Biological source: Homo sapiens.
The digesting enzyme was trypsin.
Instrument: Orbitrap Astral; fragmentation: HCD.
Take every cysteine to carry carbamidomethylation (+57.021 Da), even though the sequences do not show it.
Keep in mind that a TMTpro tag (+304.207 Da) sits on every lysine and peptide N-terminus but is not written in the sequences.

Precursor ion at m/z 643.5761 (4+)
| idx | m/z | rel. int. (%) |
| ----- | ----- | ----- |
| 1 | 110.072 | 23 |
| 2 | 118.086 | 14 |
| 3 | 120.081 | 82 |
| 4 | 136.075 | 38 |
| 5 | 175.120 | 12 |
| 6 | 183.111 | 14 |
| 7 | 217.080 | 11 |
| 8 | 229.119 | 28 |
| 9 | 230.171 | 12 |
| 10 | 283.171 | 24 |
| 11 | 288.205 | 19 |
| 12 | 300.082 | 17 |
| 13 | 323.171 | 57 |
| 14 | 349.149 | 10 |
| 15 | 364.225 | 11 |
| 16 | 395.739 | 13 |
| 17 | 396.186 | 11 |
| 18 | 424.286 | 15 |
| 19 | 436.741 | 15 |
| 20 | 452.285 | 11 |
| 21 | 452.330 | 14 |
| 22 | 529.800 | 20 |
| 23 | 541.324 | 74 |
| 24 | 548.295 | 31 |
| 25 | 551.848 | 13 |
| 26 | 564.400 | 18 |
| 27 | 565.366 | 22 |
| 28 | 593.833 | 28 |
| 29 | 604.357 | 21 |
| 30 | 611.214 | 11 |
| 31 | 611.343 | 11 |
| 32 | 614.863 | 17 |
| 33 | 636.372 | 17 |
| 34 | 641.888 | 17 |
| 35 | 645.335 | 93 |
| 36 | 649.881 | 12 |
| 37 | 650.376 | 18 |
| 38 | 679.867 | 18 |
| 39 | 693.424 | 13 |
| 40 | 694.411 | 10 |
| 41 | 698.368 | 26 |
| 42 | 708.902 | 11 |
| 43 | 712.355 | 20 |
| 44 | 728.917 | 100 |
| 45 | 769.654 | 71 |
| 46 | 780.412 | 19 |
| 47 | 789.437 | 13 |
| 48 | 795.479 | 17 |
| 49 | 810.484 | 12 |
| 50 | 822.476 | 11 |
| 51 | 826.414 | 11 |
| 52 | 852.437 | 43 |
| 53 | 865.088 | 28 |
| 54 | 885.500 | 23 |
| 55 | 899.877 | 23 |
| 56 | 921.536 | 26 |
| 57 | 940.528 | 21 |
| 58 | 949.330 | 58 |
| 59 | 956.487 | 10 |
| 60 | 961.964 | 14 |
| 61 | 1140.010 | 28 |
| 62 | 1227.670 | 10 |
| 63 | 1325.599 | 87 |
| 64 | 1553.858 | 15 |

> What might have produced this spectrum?
FLEQVHQLYDDSFPMEIR [high]

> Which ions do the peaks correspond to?
175.120: y1, 288.205: y2, 548.295: y4, 645.335: y5, 323.171: y5^2, 452.285: b1, 565.366: b2, 694.411: b3, 822.476: b4, 921.536: b5, 529.800: b6^2, 593.833: b7^2, 650.376: b8^2, 780.412: b10-18^2, 424.286: a1, 110.072: imm(H), 120.081: imm(F), 136.075: imm(Y)

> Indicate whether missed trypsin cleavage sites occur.
Zero.

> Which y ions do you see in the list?
y1, y2, y4 and y5.

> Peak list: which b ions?
b1, b2, b3, b4, b5, b6, b7 and b8.

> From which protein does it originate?
Signal transducer and activator of transcription 1-alpha/beta (STAT1, P42224), residues 14 to 31.